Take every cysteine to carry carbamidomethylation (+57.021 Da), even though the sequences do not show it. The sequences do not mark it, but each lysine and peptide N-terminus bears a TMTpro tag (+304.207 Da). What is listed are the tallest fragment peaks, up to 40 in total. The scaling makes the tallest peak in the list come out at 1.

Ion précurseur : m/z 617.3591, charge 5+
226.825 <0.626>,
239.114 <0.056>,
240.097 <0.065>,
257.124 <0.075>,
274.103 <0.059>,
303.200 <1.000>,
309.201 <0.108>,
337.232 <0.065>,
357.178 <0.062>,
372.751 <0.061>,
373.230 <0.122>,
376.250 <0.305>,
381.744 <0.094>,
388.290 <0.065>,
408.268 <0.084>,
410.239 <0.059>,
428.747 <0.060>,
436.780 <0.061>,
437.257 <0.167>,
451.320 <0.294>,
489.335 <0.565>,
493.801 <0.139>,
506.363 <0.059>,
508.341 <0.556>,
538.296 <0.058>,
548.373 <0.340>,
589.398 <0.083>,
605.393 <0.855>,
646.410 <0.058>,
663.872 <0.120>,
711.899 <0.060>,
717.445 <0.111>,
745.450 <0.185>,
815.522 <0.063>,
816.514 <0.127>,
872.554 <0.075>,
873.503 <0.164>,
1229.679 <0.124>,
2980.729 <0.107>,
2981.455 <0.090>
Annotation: [(451.32, "y1"), (508.34, "y2"), (605.39, "y3"), (303.20, "y3++"), (376.25, "b1"), (489.34, "b2"), (745.45, "b4"), (873.50, "b5"), (1229.68, "b8"), (589.40, "a3"), (257.12, "int(QQ)"), (274.10, "int(SGE)"), (357.18, "int(IEN)"), (410.24, "int(PLAQ)"), (538.30, "int(PLAQQ)")]
Candidate peptides:
1. AIQQQIENPLAQQILSGELVPGK: 0.90
Monoisotopic mass: 3081.7683 Da
Mass error: -3.0 ppm
Backbone bonds with an ion: 8 of 22
Order not shown by the fragments: I6-N8, P9-V20

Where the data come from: Digestion enzyme: trypsin. The spectra were recorded on Orbitrap Fusion Lumos.